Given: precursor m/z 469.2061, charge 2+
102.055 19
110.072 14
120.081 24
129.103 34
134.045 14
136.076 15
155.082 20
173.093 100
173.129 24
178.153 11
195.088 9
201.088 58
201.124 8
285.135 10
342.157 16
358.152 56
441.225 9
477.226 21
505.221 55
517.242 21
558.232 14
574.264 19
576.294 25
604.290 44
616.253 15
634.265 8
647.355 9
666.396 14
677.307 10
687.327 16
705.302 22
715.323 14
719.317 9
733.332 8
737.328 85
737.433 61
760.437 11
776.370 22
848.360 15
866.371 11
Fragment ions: 102.06 imm E; 110.07 imm H; 120.08 imm F; 134.05 y(1); 136.08 imm Y; 173.09 a(2); 195.09 int. GH; 201.09 b(2); 285.14 int. HF; 342.16 int. GHF; 358.15 int. YGH; 441.23 int. GHFV; 505.22 int. YGHF; 517.24 y(4); 558.23 b(5); 574.26 y(5); 677.31 a(6); 705.30 b(6); 719.32 y(6)-H2O; 737.33 y(6); 848.36 y(7)-H2O; 866.37 y(7)
Best hit: AEYGHFVD (secure)
Molecular formula: C43H56N10O14
Theoretical neutral mass: 936.3977 Da
Matched intensity: 62%
Cleavages seen: 7 of 7
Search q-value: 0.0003
From protein: Transcription initiation factor TFIID subunit 2 (TAF2, Q6P1X5)
Protein positions: 878-885
Organism: Homo sapiens

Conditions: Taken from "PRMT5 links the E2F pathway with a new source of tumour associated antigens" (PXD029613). This sample is of Homo sapiens origin. HLA class I complexes immunoprecipitated with W6/32 antibody, eluted with acetic acid, peptides separated on ProSwift RP-1S into two pooled fractions (even/odd), label-free, Orbitrap Fusion Lumos. Sample details: strain: HCT116; material: colon cancer cells. Prep note: protease digestion skipped. Data were collected on Orbitrap Fusion Lumos.